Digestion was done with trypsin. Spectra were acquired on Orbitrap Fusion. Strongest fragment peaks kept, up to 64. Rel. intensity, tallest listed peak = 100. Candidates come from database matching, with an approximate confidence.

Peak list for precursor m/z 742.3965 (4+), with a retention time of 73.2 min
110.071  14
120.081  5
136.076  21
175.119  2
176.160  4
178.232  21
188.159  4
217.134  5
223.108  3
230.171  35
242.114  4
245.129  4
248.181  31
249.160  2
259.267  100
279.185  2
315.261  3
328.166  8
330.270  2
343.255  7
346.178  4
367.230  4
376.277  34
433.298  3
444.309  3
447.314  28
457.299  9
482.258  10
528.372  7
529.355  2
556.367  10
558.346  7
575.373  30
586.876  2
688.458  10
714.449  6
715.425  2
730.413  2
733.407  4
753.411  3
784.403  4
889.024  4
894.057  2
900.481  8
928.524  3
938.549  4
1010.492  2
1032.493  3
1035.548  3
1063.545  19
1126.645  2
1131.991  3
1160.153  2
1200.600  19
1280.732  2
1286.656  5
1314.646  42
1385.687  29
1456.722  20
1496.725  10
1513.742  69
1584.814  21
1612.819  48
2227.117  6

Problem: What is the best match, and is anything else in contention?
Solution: (tmt)-HDSALFYHNAAGVPFTASYIQAK(tmt) (confidence 0.99)

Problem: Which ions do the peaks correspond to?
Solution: b12 1513.742, b13 1612.819, b9 1314.646, tag ion 230.171, y1 376.277, y3 575.373, b10 1385.687, y2 447.314, a13 1584.814, imm Y 136.076, b11 1456.722, b7 1063.545, b8 1200.600, imm H 110.071, b2 482.258, y4 688.458, b12-NH3 1496.725, int. PFT-H2O 328.166, b6 900.481, y3-NH3 558.346, imm F 120.081, int. PF-CO 217.134, a9 1286.656, b1 367.230, int. PFT 346.178, int. PF 245.129, y6 938.549, a7 1035.548, b5 753.411

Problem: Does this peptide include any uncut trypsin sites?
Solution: None.

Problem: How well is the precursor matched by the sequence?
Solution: The mass error is +2.6 ppm, as the calculated m/z is 742.3946.